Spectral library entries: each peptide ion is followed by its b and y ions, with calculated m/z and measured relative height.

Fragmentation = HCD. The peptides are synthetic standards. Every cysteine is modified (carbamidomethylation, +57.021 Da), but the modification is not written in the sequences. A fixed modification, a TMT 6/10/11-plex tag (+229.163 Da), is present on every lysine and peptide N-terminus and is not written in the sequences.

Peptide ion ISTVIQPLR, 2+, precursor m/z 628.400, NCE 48
175.119:990 y1
288.203:60 y2
343.254:380 b1
385.256:360 y3
430.286:310 b2
513.314:380 y4
531.334:950 b3
626.398:80 y5
630.402:1000 b4
725.467:80 y6
743.486:290 b5
826.515:40 y7
871.545:70 b6
913.547:180 y8

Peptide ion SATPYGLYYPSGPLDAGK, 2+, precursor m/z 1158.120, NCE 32
317.202:100 b1
376.276:150 y1
388.239:230 b2
433.297:170 y2
489.287:760 b3
504.334:670 y3
535.806:40 y9 2+
619.361:110 y4
749.403:110 b5
806.425:220 b6
829.498:120 y6
886.520:140 y7
913.980:60 y15 2+
919.509:320 b7
973.552:90 y8
1070.604:1000 y9
1082.572:400 b8
1233.668:200 y10
1245.635:380 b9
1396.731:80 y11
1826.953:50 y15

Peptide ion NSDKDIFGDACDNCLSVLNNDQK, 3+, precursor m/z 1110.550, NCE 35
344.213:125 b1
376.276:475 y1
431.245:50 b2
504.334:800 y2
509.782:825 b5 2+
546.272:450 b3
566.324:175 b6 2+
619.361:200 y3
639.858:125 b7 2+
668.369:100 b8 2+
725.883:1000 b9 2+
733.404:350 y4
761.401:125 b10 2+
847.447:675 y5
898.930:525 b12 2+
903.530:75 b4
955.951:275 b13 2+
960.531:750 y6
1018.557:400 b5
1035.967:325 b14 2+
1059.600:275 y7
1092.509:175 b15 2+
1131.641:150 b6
1136.025:175 b16 2+
1146.632:525 y8
1259.716:150 y9
1278.709:125 b7
1419.746:75 y10
1450.758:275 b9
1521.795:75 b10
1533.789:100 y11
1879.884:50 y14

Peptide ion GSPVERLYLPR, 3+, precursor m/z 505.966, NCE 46
175.119:730 y1
272.172:260 y2
287.192:150 b1
374.224:1000 b2
385.256:80 y3
428.248:340 b6 2+
473.777:20 y7 2+
484.790:90 b7 2+
523.311:30 y8 2+
548.319:220 y4
566.322:100 b8 2+
570.345:250 b4
615.354:10 y10 2+
661.403:180 y5
671.390:110 b10 2+
699.387:110 b5